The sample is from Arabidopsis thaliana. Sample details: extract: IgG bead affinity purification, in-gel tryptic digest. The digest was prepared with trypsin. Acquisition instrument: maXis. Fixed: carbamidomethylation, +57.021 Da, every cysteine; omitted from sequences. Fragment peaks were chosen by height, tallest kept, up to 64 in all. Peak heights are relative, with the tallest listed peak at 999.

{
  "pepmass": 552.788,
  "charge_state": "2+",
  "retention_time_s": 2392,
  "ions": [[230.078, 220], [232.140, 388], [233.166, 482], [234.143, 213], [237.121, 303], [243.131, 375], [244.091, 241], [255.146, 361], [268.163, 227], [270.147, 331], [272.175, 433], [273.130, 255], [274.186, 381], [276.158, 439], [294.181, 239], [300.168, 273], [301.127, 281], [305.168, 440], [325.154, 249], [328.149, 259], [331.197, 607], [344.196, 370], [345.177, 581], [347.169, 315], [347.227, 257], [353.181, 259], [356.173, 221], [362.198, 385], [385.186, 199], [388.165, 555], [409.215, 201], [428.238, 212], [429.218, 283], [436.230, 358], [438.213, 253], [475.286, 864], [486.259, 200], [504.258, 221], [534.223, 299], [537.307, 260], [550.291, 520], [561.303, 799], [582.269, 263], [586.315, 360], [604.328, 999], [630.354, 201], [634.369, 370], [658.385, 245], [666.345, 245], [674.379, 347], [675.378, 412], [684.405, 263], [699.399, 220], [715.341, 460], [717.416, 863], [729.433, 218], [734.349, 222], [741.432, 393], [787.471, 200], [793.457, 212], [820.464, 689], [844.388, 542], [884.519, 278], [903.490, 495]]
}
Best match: SNWLELQSK
Estimated confidence: 99%
Monoisotopic mass: 1103.5611 Da; Bond coverage: 6 of 8; Order taken from the database: S1-N2, S8-K9
Peak annotations:
m/z 234.143: y2
m/z 344.196: y3-H2O
m/z 345.177: y3-NH3
m/z 362.198: y3
m/z 388.165: b3
m/z 475.286: y4
m/z 586.315: y5-H2O
m/z 604.328: y5
m/z 699.399: y6-H2O
m/z 717.416: y6
m/z 903.490: y7